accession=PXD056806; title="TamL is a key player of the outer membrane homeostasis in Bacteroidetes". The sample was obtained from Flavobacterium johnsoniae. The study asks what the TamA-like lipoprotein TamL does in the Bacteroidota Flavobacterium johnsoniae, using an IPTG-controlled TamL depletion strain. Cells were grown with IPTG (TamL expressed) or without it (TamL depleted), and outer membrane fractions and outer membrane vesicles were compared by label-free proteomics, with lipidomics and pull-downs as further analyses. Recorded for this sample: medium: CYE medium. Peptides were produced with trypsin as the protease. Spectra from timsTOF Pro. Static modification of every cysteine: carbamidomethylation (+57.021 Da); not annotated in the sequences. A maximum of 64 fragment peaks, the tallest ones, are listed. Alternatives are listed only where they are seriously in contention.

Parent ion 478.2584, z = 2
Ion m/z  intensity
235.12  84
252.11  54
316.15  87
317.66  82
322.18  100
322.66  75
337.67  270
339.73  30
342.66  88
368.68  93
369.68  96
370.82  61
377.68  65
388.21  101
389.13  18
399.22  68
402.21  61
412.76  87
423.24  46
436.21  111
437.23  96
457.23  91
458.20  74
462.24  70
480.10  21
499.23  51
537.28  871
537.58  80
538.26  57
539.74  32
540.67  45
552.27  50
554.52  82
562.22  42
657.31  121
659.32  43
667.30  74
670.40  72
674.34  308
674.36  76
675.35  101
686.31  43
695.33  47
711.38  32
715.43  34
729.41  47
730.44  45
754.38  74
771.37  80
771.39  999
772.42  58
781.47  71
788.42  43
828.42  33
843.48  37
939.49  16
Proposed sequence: ALPHNTFR
P(correct): 99%
Other candidates: n/a
Formula: C43H66N14O11
Calculated mass: 954.5035 Da
Share of listed intensity explained: 50%
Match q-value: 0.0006
Protein: DUF4837 family protein (SAMN05444388_108154, A0A1M5RI34)
Protein positions: 108-115
Measured neutral mass: 954.502 Da
Order not shown by the fragments: A1-L2, F7-R8
Assigned peaks:
PH internal	235.12
HN internal	252.11
y2	322.18
y5 2+	337.67
y6-NH3 2+	377.68
y3	423.24
y4	537.28
y5-NH3	657.31
y5	674.34
y6	771.39